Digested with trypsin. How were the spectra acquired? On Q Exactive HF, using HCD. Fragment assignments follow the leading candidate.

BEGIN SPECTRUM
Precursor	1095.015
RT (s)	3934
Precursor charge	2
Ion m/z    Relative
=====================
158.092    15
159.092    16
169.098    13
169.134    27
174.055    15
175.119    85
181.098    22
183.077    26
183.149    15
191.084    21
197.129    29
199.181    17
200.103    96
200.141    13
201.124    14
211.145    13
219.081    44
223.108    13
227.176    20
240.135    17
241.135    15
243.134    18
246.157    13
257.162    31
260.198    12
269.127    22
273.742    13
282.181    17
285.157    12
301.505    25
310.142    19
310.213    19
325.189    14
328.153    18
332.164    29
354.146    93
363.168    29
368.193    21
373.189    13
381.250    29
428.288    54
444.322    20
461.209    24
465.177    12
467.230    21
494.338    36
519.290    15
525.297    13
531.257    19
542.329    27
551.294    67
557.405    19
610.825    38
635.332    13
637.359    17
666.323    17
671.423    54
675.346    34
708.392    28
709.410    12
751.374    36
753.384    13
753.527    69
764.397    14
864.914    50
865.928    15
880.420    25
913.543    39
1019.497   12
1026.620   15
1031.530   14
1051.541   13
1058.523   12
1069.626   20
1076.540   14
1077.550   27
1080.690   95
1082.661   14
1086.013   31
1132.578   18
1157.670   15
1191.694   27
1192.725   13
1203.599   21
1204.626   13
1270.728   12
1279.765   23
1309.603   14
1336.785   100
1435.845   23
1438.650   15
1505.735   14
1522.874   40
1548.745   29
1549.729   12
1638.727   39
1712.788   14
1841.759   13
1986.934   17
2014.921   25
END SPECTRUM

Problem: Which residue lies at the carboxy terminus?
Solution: That is arginine (R).

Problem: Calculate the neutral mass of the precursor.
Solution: By the relation M = (m/z − 1.00728) × 2, M is 2188.015 Da.

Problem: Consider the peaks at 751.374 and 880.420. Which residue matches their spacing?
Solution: The residue mass of glutamate (E) is 129.043, which matches the gap of 129.046.

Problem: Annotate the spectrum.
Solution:
* 158.092 = y1-NH3+
* 175.119 = y1+
* 191.084 = a2+
* 219.081 = b2+
* 246.157 = y2+
* 332.164 = b3+
* 461.209 = b4+
* 551.294 = y5+
* 610.825 = y11++
* 675.346 = y12++
* 751.374 = y7+
* 864.914 = y15++
* 880.420 = y8+
* 1019.497 = y9-NH3+
* 1086.013 = prec-H2O++
* 1132.578 = y10-NH3+
* 1203.599 = y11-NH3+
* 1309.603 = b11+
* 1438.650 = b12+
* 1548.745 = y14-NH3+
* 1638.727 = b14+
* 2014.921 = b18+

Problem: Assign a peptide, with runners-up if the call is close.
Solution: SMIEYSEEALREAESAFAR [almost certain]

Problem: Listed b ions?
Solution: b2, b3, b4, b11, b12, b14 and b18.

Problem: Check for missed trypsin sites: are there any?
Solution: 1 skipped, after R11.

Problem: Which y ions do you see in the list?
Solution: y1, y2, y5, y7, y8, y11, y12 and y15.